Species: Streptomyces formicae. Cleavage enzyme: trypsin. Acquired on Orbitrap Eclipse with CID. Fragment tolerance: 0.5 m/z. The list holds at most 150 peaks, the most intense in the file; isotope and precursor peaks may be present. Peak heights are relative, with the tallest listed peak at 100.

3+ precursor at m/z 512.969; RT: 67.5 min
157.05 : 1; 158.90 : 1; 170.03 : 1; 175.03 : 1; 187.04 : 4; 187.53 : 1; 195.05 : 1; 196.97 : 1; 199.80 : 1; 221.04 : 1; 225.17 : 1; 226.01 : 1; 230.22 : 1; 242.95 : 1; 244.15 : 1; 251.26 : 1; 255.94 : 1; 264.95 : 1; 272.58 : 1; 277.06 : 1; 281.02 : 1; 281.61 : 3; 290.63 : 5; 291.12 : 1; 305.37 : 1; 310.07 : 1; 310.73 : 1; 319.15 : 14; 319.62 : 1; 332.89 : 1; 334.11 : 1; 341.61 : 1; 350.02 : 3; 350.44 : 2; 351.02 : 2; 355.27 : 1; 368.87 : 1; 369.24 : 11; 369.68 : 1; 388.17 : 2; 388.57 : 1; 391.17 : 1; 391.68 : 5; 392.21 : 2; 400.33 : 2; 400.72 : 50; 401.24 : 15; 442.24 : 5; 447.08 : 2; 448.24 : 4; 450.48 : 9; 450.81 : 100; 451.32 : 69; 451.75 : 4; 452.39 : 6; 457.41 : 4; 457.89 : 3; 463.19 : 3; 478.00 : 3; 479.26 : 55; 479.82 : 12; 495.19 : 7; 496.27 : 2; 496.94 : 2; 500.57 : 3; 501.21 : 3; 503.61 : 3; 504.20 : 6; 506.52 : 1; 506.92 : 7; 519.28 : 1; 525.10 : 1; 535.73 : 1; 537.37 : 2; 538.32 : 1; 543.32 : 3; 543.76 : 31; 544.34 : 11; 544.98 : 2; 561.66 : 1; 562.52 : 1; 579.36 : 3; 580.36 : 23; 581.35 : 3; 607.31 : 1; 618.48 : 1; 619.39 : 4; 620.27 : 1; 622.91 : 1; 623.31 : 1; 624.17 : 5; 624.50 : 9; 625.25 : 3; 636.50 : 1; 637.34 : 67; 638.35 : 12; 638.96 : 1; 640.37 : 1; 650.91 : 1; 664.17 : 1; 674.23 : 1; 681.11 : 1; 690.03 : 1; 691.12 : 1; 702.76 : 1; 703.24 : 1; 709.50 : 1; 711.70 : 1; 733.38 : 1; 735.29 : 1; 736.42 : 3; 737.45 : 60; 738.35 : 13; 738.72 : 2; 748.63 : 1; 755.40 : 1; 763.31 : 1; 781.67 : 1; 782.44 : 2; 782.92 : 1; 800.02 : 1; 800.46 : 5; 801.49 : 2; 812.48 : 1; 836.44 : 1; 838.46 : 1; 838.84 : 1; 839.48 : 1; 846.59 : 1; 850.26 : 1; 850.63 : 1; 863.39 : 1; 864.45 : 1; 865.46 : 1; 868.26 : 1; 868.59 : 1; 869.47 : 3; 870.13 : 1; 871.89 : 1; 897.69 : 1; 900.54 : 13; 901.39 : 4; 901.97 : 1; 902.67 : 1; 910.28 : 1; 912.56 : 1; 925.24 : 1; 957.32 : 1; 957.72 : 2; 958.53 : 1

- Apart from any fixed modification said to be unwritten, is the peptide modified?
  Yes; a TMTpro tag on the N-terminus and a TMTpro tag on K8.

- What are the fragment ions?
  451.32: y1; 580.36: y2; 637.34: y3; 319.15: y3^2+; 800.46: y4; 400.72: y4^2+; 457.41: y5^2+; 624.50: b3; 737.45: b4; 369.24: b4^2+; 900.54: b5; 450.81: b5^2+; 479.26: b6^2+; 543.76: b7^2+; 619.39: y3-H2O; 581.35: y2 M+1; 620.27: y3-H2O M+1; 638.35: y3 M+1; 738.35: b4 M+1; 801.49: y4 M+1; 901.39: b5 M+1

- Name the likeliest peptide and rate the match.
  (+304.21)-GYVLYGEK(+304.21)
Confidence: almost certain, 99%

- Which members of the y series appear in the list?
  y1, y2, y3, y4 and y5.

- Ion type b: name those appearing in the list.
  b3, b4, b5, b6 and b7.

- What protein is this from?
  Cytochrome oxidase biogenesis protein Sco1/SenC/PrrC, putative copper metallochaperone (KY5_3981, A0A291QBB5), residues 225 to 232.